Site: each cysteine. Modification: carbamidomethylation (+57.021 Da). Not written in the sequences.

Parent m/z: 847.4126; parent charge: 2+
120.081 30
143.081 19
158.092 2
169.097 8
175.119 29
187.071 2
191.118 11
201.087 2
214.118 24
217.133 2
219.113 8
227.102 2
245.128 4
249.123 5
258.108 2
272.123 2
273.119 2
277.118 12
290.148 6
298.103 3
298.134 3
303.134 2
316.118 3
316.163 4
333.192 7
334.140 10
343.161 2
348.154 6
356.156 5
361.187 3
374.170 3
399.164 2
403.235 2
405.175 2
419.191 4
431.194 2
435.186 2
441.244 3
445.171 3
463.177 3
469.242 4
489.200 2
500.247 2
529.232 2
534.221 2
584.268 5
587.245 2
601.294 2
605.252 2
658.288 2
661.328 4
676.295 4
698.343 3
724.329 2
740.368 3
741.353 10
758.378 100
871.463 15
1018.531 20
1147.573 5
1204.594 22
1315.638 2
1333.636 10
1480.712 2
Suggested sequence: AAAFEGEFIPGSNIDR
Match probability: 99%
Lower-ranked matches: none in contention
Matched intensity: 84% | Bond coverage: 11 of 15 | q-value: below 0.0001 | Protein's organism: Proteus mirabilis | Precursor neutral mass: 1692.811 Da | Residues whose order the peaks leave open: G11-I14
Marked peaks: y_1 +R at 175.119, y_2 +D at 290.148, y_6 at 661.328, y_7 +P at 758.378, y_8 +I at 871.463, y_9 +F at 1018.531, y_10 +E at 1147.573, y_11 +G at 1204.594, y_12 +E at 1333.636, y_13 +F at 1480.712, b_2 +AA at 143.081, b_3 +A at 214.118, b_4 +F at 361.187, b_7 +EGE at 676.295, y_1-NH3 at 158.092, y_2-NH3 at 273.119, y_4-NH3 at 500.247, y_7-H2O at 740.368, y_7-NH3 at 741.353, y_12-H2O at 1315.638, b_7-H2O at 658.288, a_4 at 333.192, internal EG at 187.071, internal AF-CO at 191.118, internal AF at 219.113, internal FE-CO at 249.123, internal FE at 277.118, internal FEG at 334.140, internal NID at 343.161, internal AFE at 348.154, internal PGSN at 356.156, internal AFEG at 405.175, internal AAFE at 419.191, internal PGSNI at 469.242, internal PGSNID at 584.268, imm. F at 120.081

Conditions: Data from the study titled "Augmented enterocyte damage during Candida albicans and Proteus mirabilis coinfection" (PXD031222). The study covers Candida albicans and Proteus mirabilis HI4320. The sample: strain: HI4320; medium: KBM cell culture medium; treatment: none (unconditioned medium); time: 5 h. Proteins were subjected to digestion with trypsin. Acquisition was done on Q Exactive HF.